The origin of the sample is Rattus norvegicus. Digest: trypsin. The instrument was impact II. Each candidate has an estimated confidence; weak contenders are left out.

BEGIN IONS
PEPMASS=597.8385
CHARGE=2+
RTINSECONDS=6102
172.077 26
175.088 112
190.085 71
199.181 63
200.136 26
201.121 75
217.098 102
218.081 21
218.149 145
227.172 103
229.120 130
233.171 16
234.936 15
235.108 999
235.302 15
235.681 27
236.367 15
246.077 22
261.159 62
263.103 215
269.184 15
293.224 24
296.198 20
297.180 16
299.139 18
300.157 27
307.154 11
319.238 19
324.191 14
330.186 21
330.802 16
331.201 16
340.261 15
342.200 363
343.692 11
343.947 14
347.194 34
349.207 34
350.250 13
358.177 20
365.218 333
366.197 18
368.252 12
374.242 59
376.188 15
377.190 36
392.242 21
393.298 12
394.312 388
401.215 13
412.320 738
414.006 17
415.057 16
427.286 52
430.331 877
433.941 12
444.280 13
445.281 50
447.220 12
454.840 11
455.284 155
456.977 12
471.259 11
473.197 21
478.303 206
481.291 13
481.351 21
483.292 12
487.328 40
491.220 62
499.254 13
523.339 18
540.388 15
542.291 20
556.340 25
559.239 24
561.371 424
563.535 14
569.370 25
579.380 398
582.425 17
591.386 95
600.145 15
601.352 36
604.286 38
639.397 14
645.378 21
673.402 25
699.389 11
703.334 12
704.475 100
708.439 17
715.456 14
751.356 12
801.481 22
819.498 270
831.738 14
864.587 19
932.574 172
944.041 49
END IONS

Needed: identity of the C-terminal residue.
K = lysine.

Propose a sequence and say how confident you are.
DFLDILLFAK
Assignment confidence: firm

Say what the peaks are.
218.15: y2; 365.22: y3; 478.30: y4; 591.39: y5; 296.20: y5^2+; 704.48: y6; 819.50: y7; 932.57: y8; 263.10: b2; 376.19: b3; 491.22: b4; 201.12: y2-NH3; 801.48: y7-H2O; 358.18: b3-H2O; 473.20: b4-H2O; 235.11: a2; 340.26: internal ILL; 374.24: internal LLF; 445.28: internal LLFA; 455.28: internal LDIL; 487.33: internal ILLF

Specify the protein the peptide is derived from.
Cytochrome P450 4A2 (Cyp4a2, P20816), residues 284 to 293; the same sequence is also encoded elsewhere (other genes: 3).

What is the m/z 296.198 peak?
You are looking at y5^2+ at m/z 296.198, which corresponds to the last 5 residues (LLFAK), charge 2+.

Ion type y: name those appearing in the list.
y2, y3, y4, y5, y6, y7 and y8.